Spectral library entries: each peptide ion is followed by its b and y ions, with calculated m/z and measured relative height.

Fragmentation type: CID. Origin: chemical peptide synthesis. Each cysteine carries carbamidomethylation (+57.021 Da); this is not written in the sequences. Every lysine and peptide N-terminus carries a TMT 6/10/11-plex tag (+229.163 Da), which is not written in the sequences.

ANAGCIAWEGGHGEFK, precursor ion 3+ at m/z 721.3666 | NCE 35
301.207, 2% b1; 376.276, 26% y1; 415.250, 5% b2; 423.737, 24% y5^2; 452.248, 5% y6^2
480.759, 24% y7^2; 486.287, 4% b3; 523.344, 42% y2; 543.309, 6% b4; 545.280, 8% y8^2
638.320, 22% y9^2; 652.387, 23% y3; 673.838, 14% y10^2; 703.339, 43% b5; 709.408, 100% y4
727.346, 7% b12^2; 730.380, 2% y11^2; 755.857, 23% b13^2; 810.396, 2% y12^2; 816.424, 23% b6
820.378, 37% b14^2; 838.906, 5% y13^2; 846.467, 14% y5; 874.425, 1% y14^2; 887.461, 56% b7
893.912, 12% b15^2; 903.489, 14% y6; 931.446, 8% y15^2; 960.510, 27% y7; 1073.540, 12% b8
1089.553, 12% y8; 1202.583, 22% b9; 1259.604, 5% b10; 1275.632, 5% y9; 1316.625, 18% b11
1346.669, 2% y10

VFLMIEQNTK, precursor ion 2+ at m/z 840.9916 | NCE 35
329.239, 27% b1; 376.276, 39% y1; 476.307, 44% b2; 477.323, 17% y2; 546.800, 7% y7^2
589.391, 58% b3; 591.366, 32% y3; 603.342, 1% y8^2; 719.425, 42% y4; 720.432, 100% b4
833.516, 11% b5; 848.468, 24% y5; 961.552, 56% y6; 962.558, 53% b6; 1090.617, 16% b7
1092.592, 68% y7; 1204.660, 15% b8; 1205.676, 34% y8; 1305.707, 9% b9; 1352.745, 51% y9

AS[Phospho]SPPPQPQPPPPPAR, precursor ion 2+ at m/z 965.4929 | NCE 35
301.207, 7% b1; 343.209, 3% y3; 430.243, 4% y8^2; 440.262, 4% y4; 468.206, 10% b2
537.314, 13% y5; 542.799, 2% y10^2; 555.238, 10% b3; 591.325, 5% y11^2; 634.367, 10% y6
639.851, 10% y12^2; 652.290, 9% b4; 688.378, 18% y13^2; 731.420, 63% y7; 749.343, 8% b5
815.393, 9% y15^2; 846.396, 11% b6; 859.478, 9% y8; 956.531, 100% y9; 974.455, 11% b7
1071.507, 4% b8; 1084.590, 3% y10; 1181.643, 4% y11; 1199.566, 38% b9; 1278.695, 23% y12
1296.619, 2% b10; 1375.748, 89% y13; 1393.672, 3% b11; 1462.780, 24% y14; 1587.777, 1% b13
1629.778, 2% y15; 1684.830, 1% b14; 1755.867, 3% b15

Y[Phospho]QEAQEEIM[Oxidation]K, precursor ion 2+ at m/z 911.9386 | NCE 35
376.276, 41% y1; 473.200, 20% b1; 523.311, 14% y2; 547.292, 3% y7^2; 601.258, 18% b2
611.813, 1% y8^2; 636.395, 19% y3; 675.842, 2% y9^2; 730.301, 41% b3; 765.438, 22% y4
801.338, 44% b4; 894.480, 100% y5; 929.397, 19% b5; 1022.539, 12% y6; 1058.439, 31% b6
1093.576, 26% y7; 1187.482, 43% b7; 1222.619, 10% y8; 1300.566, 26% b8; 1350.677, 4% y9
1447.601, 22% b9

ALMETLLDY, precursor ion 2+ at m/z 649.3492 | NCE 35
297.108, 49% y2; 410.192, 22% y3; 414.291, 4% b2; 523.276, 11% y4; 545.332, 12% b3
624.324, 8% y5; 674.374, 16% b4; 753.367, 3% y6; 775.422, 32% b5; 884.407, 1% y7
888.506, 74% b6; 1001.590, 100% b7; 1116.617, 67% b8

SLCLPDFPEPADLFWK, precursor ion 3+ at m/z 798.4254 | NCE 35
376.276, 38% y1; 430.286, 2% b2; 553.316, 67% y7^2; 562.355, 100% y2; 590.317, 6% b3
666.363, 82% y9^2; 703.401, 64% b4; 709.423, 62% y3; 739.898, 18% y10^2; 822.508, 26% y4
845.938, 29% y12^2; 902.480, 3% y13^2; 915.481, 24% b6; 937.534, 9% y5; 982.495, 6% y14^2
1008.572, 2% y6; 1062.549, 85% b7; 1105.624, 23% y7; 1234.667, 2% y8; 1288.645, 36% b9
1331.720, 9% y9

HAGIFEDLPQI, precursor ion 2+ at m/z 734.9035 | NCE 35
260.160, 1% y2; 357.213, 44% y3; 442.745, 1% b6^2; 470.297, 5% y4; 500.258, 12% b7^2
556.801, 27% b8^2; 585.324, 6% y5; 605.327, 23% b9^2; 608.372, 2% b4; 669.356, 63% b10^2
714.367, 3% y6; 755.440, 3% b5; 884.483, 6% b6; 999.510, 17% b7; 1112.594, 100% b8

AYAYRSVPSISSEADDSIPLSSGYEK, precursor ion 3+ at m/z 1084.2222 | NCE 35
376.276, 7% y1; 464.271, 2% b2; 471.256, 1% b6^2; 505.318, 4% y2; 506.779, 2% y7^2
535.308, 3% b3; 555.306, 11% y8^2; 611.848, 1% y9^2; 612.832, 2% b9^2; 655.364, 2% y10^2
668.382, 5% y3; 669.374, 5% b10^2; 698.371, 2% b4; 712.890, 2% b11^2; 725.403, 9% y4
756.406, 3% b12^2; 770.391, 1% y12^2; 812.435, 16% y5; 820.928, 18% b13^2; 854.472, 3% b5
856.446, 12% b14^2; 870.430, 2% y14^2; 899.467, 38% y6; 913.960, 55% b15^2; 941.504, 3% b6
957.463, 6% y16^2; 971.473, 80% b16^2; 1012.551, 12% y7; 1014.005, 7% y17^2; 1014.989, 78% b17^2
1040.573, 21% b7; 1057.521, 21% y18^2; 1071.531, 16% b18^2; 1106.047, 2% y19^2; 1109.604, 100% y8
1120.058, 3% b19^2; 1176.600, 9% b20^2; 1199.097, 1% y21^2; 1222.688, 6% y9; 1224.657, 3% b9
1263.632, 3% b22^2; 1292.142, 2% b23^2; 1309.720, 17% y10; 1337.741, 5% b10; 1358.679, 2% y23^2
1373.674, 2% b24^2; 1424.774, 10% b11; 1438.195, 2% b25^2; 1475.730, 3% y25^2; 1511.806, 3% b12
1539.774, 4% y12; 1610.811, 2% y13; 1826.912, 1% b15; 1941.939, 1% b16

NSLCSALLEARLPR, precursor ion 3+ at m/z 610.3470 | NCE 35
175.119, 5% y1; 271.182, 2% y4^2; 272.172, 18% y2; 306.701, 65% y5^2; 344.213, 10% b1
371.222, 3% y6^2; 385.256, 18% y3; 427.764, 6% y7^2; 431.245, 23% b2; 484.306, 5% y8^2
519.825, 6% y9^2; 541.357, 5% y4; 544.329, 21% b3; 563.341, 8% y10^2; 612.394, 3% y5
643.356, 8% y11^2; 699.898, 15% y12^2; 704.360, 11% b4; 722.893, 31% b11^2; 741.437, 8% y6
743.414, 100% y13^2; 779.435, 13% b12^2; 791.392, 13% b5; 827.961, 23% b13^2; 854.521, 6% y7
862.429, 39% b6; 975.513, 26% b7; 1088.597, 5% b8; 1217.640, 15% b9

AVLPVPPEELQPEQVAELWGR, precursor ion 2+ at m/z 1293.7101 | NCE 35
400.276, 17% b2; 418.220, 1% y3; 513.360, 41% b3; 531.304, 4% y4; 610.413, 10% b4
660.346, 2% y5; 709.481, 54% b5; 731.383, 5% y6; 806.534, 1% b6; 830.452, 2% y7
903.586, 1% b7; 939.473, 38% y16^2; 958.510, 7% y8; 989.007, 2% y17^2; 1032.629, 4% b8
1037.534, 3% y18^2; 1094.076, 6% y19^2; 1143.610, 2% y20^2; 1161.672, 5% b9; 1184.606, 31% y10
1274.756, 5% b10; 1312.664, 6% y11; 1402.814, 15% b11; 1425.749, 9% y12; 1554.791, 6% y13
1628.910, 4% b13; 1683.834, 4% y14; 1756.968, 3% b14; 1780.886, 8% y15; 1856.037, 3% b15
1877.939, 100% y16; 1927.074, 2% b16; 1977.008, 4% y17

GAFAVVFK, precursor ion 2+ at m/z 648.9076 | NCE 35
287.192, 17% b1; 358.229, 28% b2; 376.276, 85% y1; 470.297, 3% y6^2; 505.297, 56% b3
505.815, 39% y7^2; 523.344, 84% y2; 576.334, 73% b4; 622.413, 100% y3; 675.403, 65% b5
721.481, 36% y4; 774.471, 42% b6; 792.518, 33% y5; 921.540, 20% b7; 939.586, 18% y6
1010.624, 4% y7